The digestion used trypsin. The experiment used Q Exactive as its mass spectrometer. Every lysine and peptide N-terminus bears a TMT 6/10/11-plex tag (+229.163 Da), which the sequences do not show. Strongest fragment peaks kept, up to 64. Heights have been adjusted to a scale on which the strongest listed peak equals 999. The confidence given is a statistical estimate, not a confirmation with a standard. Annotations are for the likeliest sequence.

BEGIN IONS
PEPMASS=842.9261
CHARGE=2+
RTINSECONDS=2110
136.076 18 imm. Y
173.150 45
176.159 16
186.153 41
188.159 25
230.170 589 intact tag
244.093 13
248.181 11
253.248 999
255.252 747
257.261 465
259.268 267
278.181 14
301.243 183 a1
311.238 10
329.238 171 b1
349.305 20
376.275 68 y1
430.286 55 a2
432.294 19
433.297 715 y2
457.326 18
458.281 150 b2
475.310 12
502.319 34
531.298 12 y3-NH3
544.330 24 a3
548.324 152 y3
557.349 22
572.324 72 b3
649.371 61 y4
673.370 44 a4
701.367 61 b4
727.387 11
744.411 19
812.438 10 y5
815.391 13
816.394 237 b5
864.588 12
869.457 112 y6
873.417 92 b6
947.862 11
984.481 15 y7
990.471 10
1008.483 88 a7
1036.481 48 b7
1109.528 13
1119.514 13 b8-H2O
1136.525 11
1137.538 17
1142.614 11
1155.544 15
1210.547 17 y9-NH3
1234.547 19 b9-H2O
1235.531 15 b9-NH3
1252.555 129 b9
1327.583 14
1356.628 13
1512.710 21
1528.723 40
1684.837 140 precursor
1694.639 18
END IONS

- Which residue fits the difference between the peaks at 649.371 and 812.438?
  The distance between the peaks is 163.067, which fits the residue mass of tyrosine (Y), 163.063.

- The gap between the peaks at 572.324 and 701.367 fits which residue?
  The gap comes to 129.043. The residue that fits is glutamate (E), residue mass 129.043.

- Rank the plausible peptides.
  VENEDGYTN(deam)GK 99%

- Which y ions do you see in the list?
  y1, y2, y3, y4, y5, y6 and y7.

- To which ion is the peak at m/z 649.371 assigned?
  Peak at m/z 649.371, assigned y4: the last 4 residues (TNGK), charge 1+.

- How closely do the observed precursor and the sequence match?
  Against the calculated m/z of 842.9251, the error is +1.1 ppm.